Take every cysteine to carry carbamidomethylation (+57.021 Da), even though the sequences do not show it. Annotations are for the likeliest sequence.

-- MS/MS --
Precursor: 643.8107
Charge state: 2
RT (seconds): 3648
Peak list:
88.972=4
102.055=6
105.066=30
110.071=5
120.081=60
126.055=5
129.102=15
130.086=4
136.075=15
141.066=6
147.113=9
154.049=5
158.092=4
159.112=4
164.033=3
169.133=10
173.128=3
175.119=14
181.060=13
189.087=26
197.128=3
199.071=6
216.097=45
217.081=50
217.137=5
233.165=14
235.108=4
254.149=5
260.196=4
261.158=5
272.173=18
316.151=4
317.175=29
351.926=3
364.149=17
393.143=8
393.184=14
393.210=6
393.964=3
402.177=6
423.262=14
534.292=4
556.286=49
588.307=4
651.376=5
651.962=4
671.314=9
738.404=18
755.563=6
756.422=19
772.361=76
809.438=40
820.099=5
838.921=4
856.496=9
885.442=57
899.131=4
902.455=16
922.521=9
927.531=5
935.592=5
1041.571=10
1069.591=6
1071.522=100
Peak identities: y1+ +R at 175.119; y4+ +FYA at 556.286; y5+ +D at 671.314; y6+ +T at 772.361; y7+ +I at 885.442; y8+ +W at 1071.522; b2+ +SQ at 216.097; b3+ +W at 402.177; y1-NH3+ at 158.092; b2-NH3+ at 199.071; int(YA) at 235.108; imm(F) at 120.081; imm(Y) at 136.075
Match: SQWITDFYAR (99%)
Modifications: none
Matched intensity: 46%
Bond coverage: 6 of 9
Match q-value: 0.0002
Apparently also in the isolation window: SEFLASVEYLK (2+, m/z 643.33): y1+ at 147.113; b2+ at 217.081; y2+ at 260.196; b3+ at 364.149; y3+ at 423.262; y6+ at 738.404; y7+ at 809.438; y8+ at 922.521; y9+ at 1069.591

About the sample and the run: The sample was sourced from Schistosoma mansoni. Sample conditions: material: esophageal fragment of adult worm; time: adult, 45 days after mouse infection. Protease for the digest: trypsin. The instrument used was Q Exactive HF.